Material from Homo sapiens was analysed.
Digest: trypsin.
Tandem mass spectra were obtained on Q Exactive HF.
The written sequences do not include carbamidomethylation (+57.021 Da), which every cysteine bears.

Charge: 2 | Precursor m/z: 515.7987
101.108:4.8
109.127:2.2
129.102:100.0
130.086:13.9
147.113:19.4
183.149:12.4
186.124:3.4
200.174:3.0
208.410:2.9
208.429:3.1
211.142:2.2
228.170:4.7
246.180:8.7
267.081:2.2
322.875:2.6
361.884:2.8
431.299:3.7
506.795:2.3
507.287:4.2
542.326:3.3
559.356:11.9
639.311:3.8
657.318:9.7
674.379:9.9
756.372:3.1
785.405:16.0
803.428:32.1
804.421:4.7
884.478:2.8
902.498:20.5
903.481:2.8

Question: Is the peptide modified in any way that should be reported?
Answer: No, there is none to report.

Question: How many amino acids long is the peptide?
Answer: The peptide has 9 residues.

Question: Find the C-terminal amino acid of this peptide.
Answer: Lysine, written K.

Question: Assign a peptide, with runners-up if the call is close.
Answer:
* KVEDQGKVK | 0.99

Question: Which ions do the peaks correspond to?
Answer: 101.108 a(1)+; 129.102 y(1)-H2O+; 130.086 y(1)-NH3+; 147.113 y(1)+; 186.124 int. GK; 200.174 a(2)+; 211.142 b(2)-NH3+; 228.170 b(2)+; 246.180 y(2)+; 431.299 y(4)+; 506.795 precursor-H2O++; 507.287 precursor-NH3++; 542.326 y(5)-NH3+; 559.356 y(5)+; 639.311 b(6)-H2O+; 657.318 b(6)+; 674.379 y(6)+; 785.405 b(7)+; 803.428 y(7)+; 884.478 b(8)+; 902.498 y(8)+

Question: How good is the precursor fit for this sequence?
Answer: We calculate m/z 515.7982, so the error is +1.0 ppm.